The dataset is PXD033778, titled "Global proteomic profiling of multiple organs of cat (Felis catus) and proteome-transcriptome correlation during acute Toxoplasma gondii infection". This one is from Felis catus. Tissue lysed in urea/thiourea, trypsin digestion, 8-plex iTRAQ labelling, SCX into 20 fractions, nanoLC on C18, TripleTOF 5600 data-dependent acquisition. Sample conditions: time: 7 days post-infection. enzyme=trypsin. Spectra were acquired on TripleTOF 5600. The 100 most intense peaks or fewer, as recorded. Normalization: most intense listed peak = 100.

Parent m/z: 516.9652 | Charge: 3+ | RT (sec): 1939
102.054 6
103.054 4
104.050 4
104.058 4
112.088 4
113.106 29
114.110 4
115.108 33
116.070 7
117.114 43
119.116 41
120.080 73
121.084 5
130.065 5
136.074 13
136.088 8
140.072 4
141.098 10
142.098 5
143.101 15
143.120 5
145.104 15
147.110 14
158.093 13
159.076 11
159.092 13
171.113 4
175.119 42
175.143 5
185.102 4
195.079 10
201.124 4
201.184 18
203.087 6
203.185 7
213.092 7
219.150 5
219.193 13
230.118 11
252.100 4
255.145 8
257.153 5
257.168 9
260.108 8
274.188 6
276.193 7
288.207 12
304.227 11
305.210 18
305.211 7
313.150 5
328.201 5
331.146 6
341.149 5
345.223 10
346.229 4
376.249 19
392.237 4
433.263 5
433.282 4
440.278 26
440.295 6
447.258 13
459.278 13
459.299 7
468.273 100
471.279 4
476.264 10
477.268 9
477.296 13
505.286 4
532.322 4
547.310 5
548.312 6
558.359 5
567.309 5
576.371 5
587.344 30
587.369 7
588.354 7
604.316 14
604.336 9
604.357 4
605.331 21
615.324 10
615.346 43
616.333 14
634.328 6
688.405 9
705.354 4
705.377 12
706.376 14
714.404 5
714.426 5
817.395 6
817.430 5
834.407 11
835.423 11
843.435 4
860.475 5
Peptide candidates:
1. [iTRAQ8plex]-ATVLGDGTLEIR - 0.90
Source protein: Ig-like domain-containing protein (LINGO2, A0ABI7Z544)
Location: 460-471
Measured neutral mass: 1547.874 Da
Order not shown by the fragments: L4-D6, G7-E10
Explained peaks: reporter ion 117.11, y(1) 175.12, reporter ion 119.12, reporter ion 115.11, reporter ion 113.11, b(1) 376.25, b(2)-H2O 459.28, b(2) 477.30, y(1)-NH3 158.09, y(2) 288.21, y(6) 688.41, b(3) 576.37, y(4)-NH3^2 257.15, b(3)-H2O 558.36, reporter ion 114.11, y(8)-NH3 843.44, Imm-R-NH3 112.09